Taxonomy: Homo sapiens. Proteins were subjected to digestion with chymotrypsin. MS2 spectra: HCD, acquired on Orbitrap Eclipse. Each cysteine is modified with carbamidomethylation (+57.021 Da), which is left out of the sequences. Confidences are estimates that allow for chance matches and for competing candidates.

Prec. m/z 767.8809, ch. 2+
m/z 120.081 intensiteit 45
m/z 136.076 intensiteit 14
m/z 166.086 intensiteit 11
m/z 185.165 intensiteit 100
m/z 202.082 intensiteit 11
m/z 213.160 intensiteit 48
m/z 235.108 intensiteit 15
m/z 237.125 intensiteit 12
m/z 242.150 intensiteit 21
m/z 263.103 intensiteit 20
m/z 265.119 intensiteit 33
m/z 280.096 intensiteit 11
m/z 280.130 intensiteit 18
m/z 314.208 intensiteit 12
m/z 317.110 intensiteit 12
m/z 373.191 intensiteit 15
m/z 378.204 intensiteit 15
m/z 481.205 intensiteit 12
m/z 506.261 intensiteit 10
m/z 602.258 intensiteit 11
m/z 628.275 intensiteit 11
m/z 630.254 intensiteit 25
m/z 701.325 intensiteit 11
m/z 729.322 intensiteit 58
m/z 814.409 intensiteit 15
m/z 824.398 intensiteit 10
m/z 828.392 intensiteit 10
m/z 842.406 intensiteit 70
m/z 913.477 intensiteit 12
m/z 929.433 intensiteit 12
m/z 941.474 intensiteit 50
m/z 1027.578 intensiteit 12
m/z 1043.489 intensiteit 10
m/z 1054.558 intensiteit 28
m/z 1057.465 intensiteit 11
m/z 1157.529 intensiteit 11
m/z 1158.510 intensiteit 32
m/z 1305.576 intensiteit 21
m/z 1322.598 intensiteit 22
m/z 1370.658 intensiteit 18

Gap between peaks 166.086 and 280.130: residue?
Observed 114.044, residue mass 114.043, matched to asparagine (N).

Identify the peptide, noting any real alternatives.
IVTFDEHVISNNF
Estimated confidence: very high, 99%
Lower-ranked matches: nothing close

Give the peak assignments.
F immonium	120.081
y1	166.086
a2	185.165
int SN	202.082
b2	213.160
y2-17	263.103
y2	280.130
b3	314.208
y4	481.205
a7	814.409
b7-18	824.398
b7	842.406
a8	913.477
b8	941.474
b9	1054.558
y9-17	1057.465
y11-17	1305.576
y11	1322.598

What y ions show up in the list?
y1, y2, y4 and y11.

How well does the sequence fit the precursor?
The theoretical m/z is 767.8805, which gives an error of +0.6 ppm.